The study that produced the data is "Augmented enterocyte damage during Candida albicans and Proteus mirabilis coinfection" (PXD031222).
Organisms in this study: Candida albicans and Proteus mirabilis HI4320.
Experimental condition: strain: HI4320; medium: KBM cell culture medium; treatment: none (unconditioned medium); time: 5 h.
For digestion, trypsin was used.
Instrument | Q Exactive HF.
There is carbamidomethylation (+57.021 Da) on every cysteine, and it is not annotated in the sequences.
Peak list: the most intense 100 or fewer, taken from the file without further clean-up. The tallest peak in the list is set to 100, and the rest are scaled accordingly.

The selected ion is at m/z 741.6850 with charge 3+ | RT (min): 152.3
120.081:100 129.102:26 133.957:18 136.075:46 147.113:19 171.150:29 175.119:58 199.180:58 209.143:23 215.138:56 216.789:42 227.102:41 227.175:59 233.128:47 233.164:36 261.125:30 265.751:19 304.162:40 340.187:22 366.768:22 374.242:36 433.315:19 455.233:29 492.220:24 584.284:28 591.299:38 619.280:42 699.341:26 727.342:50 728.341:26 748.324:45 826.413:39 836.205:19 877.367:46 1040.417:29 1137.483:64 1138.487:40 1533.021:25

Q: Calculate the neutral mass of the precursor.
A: The neutral mass is 2222.033 Da, from (m/z − 1.00728) × 3.

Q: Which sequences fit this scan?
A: LEEAFHVFIPYEEWEER (99%)

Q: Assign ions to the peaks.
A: {"120.081": "imm(F)", "136.075": "imm(Y)", "175.119": "y1", "215.138": "a2", "233.128": "int. PY-CO", "261.125": "int. PY", "304.162": "y2", "619.280": "y4", "699.341": "a6", "727.342": "b6", "728.341": "b6 iso1", "748.324": "y5", "826.413": "b7", "877.367": "y6", "1137.483": "y8", "1138.487": "y8 iso1"}